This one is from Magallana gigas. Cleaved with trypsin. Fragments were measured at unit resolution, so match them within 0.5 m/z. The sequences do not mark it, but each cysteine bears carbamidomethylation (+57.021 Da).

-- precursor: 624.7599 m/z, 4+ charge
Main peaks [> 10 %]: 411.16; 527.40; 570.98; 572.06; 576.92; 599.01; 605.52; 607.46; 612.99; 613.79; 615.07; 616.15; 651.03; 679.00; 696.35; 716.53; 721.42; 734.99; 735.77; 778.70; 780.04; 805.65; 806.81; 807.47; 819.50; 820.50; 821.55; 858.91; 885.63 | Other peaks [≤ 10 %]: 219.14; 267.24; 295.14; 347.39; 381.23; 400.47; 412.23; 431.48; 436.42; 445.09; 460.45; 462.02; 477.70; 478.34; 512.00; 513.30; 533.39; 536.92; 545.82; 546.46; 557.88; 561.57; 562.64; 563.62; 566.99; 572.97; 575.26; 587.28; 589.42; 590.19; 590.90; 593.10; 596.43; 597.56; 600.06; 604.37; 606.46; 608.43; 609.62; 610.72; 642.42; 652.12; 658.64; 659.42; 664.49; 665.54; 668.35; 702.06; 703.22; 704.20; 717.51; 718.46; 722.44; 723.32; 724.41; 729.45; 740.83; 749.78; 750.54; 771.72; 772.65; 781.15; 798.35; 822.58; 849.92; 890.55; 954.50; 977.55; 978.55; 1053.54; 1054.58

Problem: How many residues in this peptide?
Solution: Number of residues: 20.

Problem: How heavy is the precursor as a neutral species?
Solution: Neutral mass = 4 × (m/z − 1.00728) = 2495.010 Da.

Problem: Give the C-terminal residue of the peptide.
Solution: Arginine, symbol R.

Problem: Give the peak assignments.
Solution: 570.98 (y10(2+)) | 651.03 (y11(2+) +C) | 716.53 (y12(2+) +M) | 734.99 (y18(3+)) | 295.14 (b2 +YM) | 659.42 (b5 +VQH) | 533.39 (b8(2+) +FMQ) | 599.01 (b9(2+) +M) | 679.00 (b10(2+) +C)

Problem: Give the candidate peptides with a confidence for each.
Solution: YMVQHFMQMCPEDSGDLHDR
Posterior probability: 0.99
Other candidates: none found

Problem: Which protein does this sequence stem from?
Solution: chitin synthase (A0A8W8N3M5), residues 109 to 128 (other genes whose proteins hold it: 2).

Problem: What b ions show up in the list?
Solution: b2, b5, b8, b9 and b10.

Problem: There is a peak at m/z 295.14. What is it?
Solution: The signal at m/z 295.14 is annotated b2: the first 2 residues (YM), charge 1+.